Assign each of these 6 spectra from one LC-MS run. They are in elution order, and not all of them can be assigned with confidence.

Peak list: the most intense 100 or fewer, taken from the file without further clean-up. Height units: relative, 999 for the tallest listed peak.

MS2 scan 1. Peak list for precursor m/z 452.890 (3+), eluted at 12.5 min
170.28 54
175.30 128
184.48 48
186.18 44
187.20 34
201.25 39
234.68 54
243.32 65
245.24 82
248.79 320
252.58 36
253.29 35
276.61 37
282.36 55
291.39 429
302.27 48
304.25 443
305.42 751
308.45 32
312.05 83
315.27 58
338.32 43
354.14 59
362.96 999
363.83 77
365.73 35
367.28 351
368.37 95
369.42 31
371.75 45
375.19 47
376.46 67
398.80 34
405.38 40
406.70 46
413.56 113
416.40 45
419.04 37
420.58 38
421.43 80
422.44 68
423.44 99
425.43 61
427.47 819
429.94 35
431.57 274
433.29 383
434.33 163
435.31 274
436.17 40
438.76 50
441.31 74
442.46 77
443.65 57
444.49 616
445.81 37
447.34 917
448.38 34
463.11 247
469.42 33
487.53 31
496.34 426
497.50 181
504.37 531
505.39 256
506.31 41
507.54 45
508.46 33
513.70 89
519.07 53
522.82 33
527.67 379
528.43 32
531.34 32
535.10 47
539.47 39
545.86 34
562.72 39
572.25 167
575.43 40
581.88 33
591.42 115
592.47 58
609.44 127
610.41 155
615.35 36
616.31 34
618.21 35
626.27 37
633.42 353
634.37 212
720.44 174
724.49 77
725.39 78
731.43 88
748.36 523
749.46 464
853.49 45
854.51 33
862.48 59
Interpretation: [TMT6plex]-HELDEAEER (99%)
PTMs: a TMT 6/10/11-plex tag on the N-terminus
Formula: C53[13C]4H90N15[15N]O22
Marked peaks: 362.96 b4^2 | 447.34 prec-18^3 | 427.47 b5^2 | 305.42 b3^2 | 504.37 y4 | 748.36 y6 | 304.25 y2 | 496.34 b2 | 433.29 y3 | 527.67 b7^2 | 633.42 y5 | 367.28 b1 | 248.79 b2^2 | 431.57 y7^2 | 463.11 b6^2 | 497.50 b2 isotope | 175.30 y1 | 609.44 b3 | 591.42 b3-18 | 368.37 b1 isotope | 724.49 b4 | 592.47 b3-18 isotope | 853.49 b5

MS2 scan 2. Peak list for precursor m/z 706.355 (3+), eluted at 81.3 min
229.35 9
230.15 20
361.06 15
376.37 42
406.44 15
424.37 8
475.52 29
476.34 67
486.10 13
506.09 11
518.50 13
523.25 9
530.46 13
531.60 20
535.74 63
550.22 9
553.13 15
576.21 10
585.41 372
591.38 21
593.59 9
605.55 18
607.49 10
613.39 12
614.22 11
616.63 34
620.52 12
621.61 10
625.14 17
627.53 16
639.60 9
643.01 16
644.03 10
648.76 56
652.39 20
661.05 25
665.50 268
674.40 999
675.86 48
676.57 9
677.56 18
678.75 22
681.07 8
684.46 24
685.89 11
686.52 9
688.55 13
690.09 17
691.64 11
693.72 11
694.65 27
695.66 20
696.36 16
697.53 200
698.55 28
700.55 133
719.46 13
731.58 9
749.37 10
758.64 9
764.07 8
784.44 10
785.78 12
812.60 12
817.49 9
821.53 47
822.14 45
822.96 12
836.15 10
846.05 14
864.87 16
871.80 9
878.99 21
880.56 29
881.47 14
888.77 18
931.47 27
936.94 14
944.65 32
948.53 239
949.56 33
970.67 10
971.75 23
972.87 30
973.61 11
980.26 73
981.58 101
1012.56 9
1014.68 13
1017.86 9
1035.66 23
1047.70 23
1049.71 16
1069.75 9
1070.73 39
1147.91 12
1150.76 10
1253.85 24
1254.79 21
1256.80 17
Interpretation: unknown

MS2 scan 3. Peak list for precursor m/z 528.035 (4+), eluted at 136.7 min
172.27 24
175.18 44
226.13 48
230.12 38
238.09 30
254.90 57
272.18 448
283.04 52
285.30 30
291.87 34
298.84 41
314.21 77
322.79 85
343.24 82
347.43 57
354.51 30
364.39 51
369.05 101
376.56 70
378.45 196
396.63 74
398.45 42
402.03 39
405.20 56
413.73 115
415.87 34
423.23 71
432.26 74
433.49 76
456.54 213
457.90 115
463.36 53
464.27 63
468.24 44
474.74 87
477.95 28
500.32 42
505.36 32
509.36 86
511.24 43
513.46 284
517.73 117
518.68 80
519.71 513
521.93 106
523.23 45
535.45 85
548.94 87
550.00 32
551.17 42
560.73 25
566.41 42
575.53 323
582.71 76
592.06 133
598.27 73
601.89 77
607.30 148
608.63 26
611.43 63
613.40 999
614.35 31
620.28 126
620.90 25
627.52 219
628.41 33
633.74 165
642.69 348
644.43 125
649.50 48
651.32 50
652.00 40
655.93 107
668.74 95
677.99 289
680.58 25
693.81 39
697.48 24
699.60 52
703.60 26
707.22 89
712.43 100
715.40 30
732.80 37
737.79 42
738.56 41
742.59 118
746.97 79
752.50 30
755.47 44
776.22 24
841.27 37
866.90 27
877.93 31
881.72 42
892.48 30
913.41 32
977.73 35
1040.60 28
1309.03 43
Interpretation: [TMT6plex]-LLGNQATFSPIVTVEPR with a calcium ion in place of two protons (+37.947 Da) (unlocalised) (90%)
Marked peaks: 272.18 y2 | 642.69 y11^2 | 677.99 y12^2 | 513.46 b3 | 627.52 b4 | 456.54 b2 | 378.45 b5^2 | 633.74 y11-18^2 or y11-17^2 | 592.06 y10^2 | 474.74 y8^2 | 509.36 y9-18^2 | 343.24 b1 | 755.47 b5 | 175.18 y1 | 628.41 b4 isotope

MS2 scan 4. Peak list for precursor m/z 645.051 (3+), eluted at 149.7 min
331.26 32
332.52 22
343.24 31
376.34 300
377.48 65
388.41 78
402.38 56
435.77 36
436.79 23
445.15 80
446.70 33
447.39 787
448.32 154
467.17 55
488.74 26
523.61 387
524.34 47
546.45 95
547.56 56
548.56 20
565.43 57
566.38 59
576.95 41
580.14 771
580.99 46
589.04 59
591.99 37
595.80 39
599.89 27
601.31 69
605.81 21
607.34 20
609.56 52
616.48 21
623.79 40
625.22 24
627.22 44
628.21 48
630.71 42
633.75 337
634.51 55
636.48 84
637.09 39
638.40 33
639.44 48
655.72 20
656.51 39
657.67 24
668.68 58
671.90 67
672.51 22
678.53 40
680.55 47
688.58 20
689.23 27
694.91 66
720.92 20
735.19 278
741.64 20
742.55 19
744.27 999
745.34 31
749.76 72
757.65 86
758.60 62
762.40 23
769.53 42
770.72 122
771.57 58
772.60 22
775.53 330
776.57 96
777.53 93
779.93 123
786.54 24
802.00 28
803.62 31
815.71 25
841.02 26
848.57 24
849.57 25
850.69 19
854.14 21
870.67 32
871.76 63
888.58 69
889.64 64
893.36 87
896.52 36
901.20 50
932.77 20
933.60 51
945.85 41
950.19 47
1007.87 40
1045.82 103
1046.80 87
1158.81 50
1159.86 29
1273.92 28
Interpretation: [TMT6plex]-TVLIM[Oxidation]ELIN[Deamidated]NVAK[TMT6plex] (75%); alternatively [TMT6plex]-TVLIM[Oxidation]ELINN[Deamidated]VAK[TMT6plex] (20%)
Too few site-determining ions to place the modification firmly.
Marked peaks for the first candidate: 744.27 b11^2 | 447.39 y2 | 580.14 b8^2 | 523.61 b7^2 | 775.53 y5 | 376.34 y1 | 735.19 b11-18^2 | 448.32 y2 isotope | 779.93 b12^2 | 770.72 b12-18^2 | 1045.82 b7 | 776.57 y5 isotope | 546.45 y3 | 1046.80 b7 isotope | 757.65 y5-18 | 888.58 y6 | 377.48 y1 isotope | 1158.81 b8 | 656.51 b4 | 331.26 b1 | 803.62 b5 | 1159.86 b8 isotope | 802.00 y12^2

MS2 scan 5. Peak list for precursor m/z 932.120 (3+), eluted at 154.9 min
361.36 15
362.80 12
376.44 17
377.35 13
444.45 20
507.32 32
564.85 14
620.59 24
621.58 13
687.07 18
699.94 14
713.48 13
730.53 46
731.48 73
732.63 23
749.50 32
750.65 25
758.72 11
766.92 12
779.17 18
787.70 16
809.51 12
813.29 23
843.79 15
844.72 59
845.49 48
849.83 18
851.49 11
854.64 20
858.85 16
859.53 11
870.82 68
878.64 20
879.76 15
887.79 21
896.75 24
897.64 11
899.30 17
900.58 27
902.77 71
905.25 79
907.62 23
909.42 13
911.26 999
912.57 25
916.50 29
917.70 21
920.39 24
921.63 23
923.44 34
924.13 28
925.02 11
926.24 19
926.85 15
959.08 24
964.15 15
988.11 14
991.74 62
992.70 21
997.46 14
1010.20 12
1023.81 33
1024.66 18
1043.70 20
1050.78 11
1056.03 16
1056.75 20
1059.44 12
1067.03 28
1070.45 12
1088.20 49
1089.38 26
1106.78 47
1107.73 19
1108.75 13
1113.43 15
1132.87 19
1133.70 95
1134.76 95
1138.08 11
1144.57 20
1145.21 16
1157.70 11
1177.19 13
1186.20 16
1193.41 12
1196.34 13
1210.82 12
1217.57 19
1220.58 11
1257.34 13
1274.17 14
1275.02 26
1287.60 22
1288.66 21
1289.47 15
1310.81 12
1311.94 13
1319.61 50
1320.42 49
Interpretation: [TMT6plex]-M[Oxidation]MLQATGETITEDDIEELMK[TMT6plex] + a sodium ion in place of a proton (+21.982 Da) (site open) (45%); alternatively [TMT6plex]-MM[Oxidation]LQATGETITEDDIEELMK[TMT6plex], carrying a sodium ion in place of a proton (+21.982 Da) at an undetermined site (45%)
Too few site-determining ions to place the modification firmly.
Marked peaks for the first candidate: 991.74 y6 | 844.72 y12^2 | 1106.78 y7 | 507.32 y2 | 620.59 y3 | 959.08 b15^2 | 992.70 y6 isotope | 1107.73 y7 isotope | 621.58 y3 isotope

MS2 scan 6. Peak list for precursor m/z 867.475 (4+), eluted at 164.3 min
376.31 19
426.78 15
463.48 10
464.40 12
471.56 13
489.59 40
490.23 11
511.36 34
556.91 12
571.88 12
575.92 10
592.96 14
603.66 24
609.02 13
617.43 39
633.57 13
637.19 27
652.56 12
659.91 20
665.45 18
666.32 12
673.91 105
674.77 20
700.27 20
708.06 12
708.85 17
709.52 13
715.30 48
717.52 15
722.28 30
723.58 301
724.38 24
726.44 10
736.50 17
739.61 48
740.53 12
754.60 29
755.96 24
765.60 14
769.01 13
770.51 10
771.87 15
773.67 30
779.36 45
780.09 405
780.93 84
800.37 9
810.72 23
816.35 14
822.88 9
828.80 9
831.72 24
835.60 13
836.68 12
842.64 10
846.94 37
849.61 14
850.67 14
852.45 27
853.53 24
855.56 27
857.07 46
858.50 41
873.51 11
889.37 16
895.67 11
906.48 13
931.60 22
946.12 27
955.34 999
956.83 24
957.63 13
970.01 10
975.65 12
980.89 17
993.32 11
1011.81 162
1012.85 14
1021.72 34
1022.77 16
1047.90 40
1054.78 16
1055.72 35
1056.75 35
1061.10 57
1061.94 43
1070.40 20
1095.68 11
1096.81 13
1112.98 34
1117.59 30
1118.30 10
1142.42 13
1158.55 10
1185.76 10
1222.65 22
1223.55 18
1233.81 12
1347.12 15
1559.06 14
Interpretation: [TMT6plex]-HIADLAGNPDLVLPVPAFNVIN[Deamidated]GGSHAGNK[TMT6plex] (55%); alternatively [TMT6plex]-HIADLAGNPDLVLPVPAFNVINGGSHAGN[Deamidated]K[TMT6plex] (20%); alternatively [TMT6plex]-HIADLAGNPDLVLPVPAFN[Deamidated]VINGGSHAGNK[TMT6plex] (15%)
Too few site-determining ions to place the modification firmly.
Marked peaks for the first candidate: 955.34 y17^2 | 780.09 b13^2 | 723.58 b12^2 | 1011.81 y18^2 | 673.91 b11^2 | 1061.10 y19^2 | 857.07 y15^2 | 779.36 b5 | 617.43 b10^2 | 1021.72 b8 | 511.36 b8^2 | 1117.59 y20^2 | 637.19 y17^3 | 946.12 y17-18^2 | 1022.77 b8 isotope

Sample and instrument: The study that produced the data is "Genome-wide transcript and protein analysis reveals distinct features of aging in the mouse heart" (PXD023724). organism=Mus musculus. The sample: strain: Diversity Outbred; material: heart; mixed in run: 10 mice of ages 6, 12 and 18 months, both sexes. The sample was digested using trypsin. Spectra were acquired by CID fragmentation; the instrument was Orbitrap Fusion. MS2 resolution: low (0.5 m/z tolerance).